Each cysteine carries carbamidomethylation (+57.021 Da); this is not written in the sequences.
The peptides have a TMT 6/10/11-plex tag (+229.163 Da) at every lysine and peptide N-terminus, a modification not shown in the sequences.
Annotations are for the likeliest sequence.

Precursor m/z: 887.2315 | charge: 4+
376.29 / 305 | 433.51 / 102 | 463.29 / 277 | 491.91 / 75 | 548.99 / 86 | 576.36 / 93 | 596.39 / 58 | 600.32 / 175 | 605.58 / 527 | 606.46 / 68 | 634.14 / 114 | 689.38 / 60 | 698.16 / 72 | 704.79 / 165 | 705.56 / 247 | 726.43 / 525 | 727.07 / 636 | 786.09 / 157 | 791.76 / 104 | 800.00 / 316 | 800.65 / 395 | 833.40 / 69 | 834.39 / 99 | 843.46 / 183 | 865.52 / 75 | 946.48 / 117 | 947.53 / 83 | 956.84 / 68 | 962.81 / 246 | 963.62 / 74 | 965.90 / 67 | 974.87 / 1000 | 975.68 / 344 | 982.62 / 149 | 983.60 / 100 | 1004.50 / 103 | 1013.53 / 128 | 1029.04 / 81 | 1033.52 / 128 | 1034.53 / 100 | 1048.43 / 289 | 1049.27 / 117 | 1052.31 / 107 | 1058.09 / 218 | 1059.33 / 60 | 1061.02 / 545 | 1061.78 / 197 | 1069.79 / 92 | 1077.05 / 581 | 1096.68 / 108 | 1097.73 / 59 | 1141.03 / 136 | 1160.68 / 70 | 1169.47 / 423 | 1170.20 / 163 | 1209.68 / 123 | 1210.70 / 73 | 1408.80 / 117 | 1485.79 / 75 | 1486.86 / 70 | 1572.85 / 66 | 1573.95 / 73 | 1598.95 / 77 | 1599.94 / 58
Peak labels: 376.29 -> y1+ | 463.29 -> y2+ | 491.91 -> b8++ | 548.99 -> b9++ | 576.36 -> y3+ | 600.32 -> b4+ | 605.58 -> b10++ | 634.14 -> b11++ | 698.16 -> b12++ | 705.56 -> y4+ | 726.43 -> b13++ | 800.00 -> b14++ | 834.39 -> y5+ | 865.52 -> b7-H2O+ | 962.81 -> b17++ or y6+ | 974.87 -> y15++ | 982.62 -> b8+ | 983.60 -> b8+ isotope | 1013.53 -> b18++ | 1048.43 -> y16++ | 1069.79 -> b19++ | 1077.05 -> y17++ | 1096.68 -> b9+ | 1097.73 -> b9+ isotope | 1141.03 -> y18++ | 1169.47 -> y19++ | 1209.68 -> b10+ | 1210.70 -> b10+ isotope | 1408.80 -> y10+ | 1485.79 -> b26++ | 1598.95 -> b14+ | 1599.94 -> b14+ isotope
Peptide: LAADPSVVNLGQGFPDITLPSYVQEELSK
Estimated probability: 99%
Other contenders: none in contention
Modifications: only the fixed ones
Elemental formula: C155[13C]8H259N35[15N]2O50
Monoisotopic mass: 3544.9071 Da
Mass error: -2.9 ppm
Residues whose order the peaks leave open: L1-D4, P5-V8, P15-T18, P20-Q24

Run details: This one is from Rattus norvegicus. Experimental condition: strain: Han Wistar (RjHan:WI); time: 12 weeks on diet; diet: CDAA and CSAA animals mixed in one TMT plex. The sample was digested using trypsin. The spectra come from Orbitrap Fusion Lumos, and fragmentation was by CID. Fragment tolerance: 0.5 m/z.